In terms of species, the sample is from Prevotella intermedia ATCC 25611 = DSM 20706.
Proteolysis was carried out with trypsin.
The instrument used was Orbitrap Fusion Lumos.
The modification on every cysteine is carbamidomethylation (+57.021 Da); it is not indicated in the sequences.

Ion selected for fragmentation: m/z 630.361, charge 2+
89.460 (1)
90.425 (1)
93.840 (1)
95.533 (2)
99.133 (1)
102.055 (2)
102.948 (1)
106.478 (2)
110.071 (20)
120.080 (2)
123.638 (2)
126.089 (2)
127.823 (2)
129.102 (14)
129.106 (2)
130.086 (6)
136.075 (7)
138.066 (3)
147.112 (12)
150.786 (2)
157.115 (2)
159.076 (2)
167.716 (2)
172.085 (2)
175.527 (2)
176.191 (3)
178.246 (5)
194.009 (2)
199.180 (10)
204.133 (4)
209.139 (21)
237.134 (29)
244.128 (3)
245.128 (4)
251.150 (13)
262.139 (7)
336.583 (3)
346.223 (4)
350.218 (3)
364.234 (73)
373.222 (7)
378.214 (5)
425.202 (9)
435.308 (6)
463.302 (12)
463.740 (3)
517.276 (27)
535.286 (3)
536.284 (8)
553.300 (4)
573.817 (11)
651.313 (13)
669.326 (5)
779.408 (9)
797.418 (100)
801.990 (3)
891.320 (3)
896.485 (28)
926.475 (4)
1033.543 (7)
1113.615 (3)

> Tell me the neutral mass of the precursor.
1258.707 Da, from (m/z − 1.00728) × 2.

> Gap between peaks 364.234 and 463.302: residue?
The distance between the peaks is 99.068, which fits the residue mass of valine (V), 99.068.

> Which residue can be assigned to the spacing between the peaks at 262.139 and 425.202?
The distance between the peaks is 163.063, which fits the residue mass of tyrosine (Y), 163.063.

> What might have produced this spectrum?
LLHVPFKYDK, 99%

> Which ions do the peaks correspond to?
110.07: imm. H | 120.08: imm. F | 129.10: y1-H2O+ | 130.09: y1-NH3+ | 136.08: imm. Y | 147.11: y1+ | 199.18: a2+ | 209.14: int(HV-CO) | 237.13: int(HV) | 244.13: y2-H2O+ | 245.13: int(PF) | 251.15: int(LH) | 262.14: y2+ | 346.22: b3-H2O+ | 350.22: int(LHV) | 364.23: b3+ | 373.22: int(PFK) | 425.20: y3+ | 435.31: a4+ | 463.30: b4+ | 517.28: y8++ | 535.29: y4-H2O+ | 536.28: int(PFKY) | 553.30: y4+ | 573.82: y9++ | 651.31: int(PFKYD) | 779.41: y6-H2O+ | 797.42: y6+ | 896.49: y7+ | 1033.54: y8+ | 1113.62: b9+

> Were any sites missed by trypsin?
Uncut after K7; total 1.

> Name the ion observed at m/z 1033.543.
The ion y8+ accounts for m/z 1033.543: the last 8 residues (HVPFKYDK), charge 1+.

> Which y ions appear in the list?
y1, y2, y3, y4, y6, y7, y8 and y9.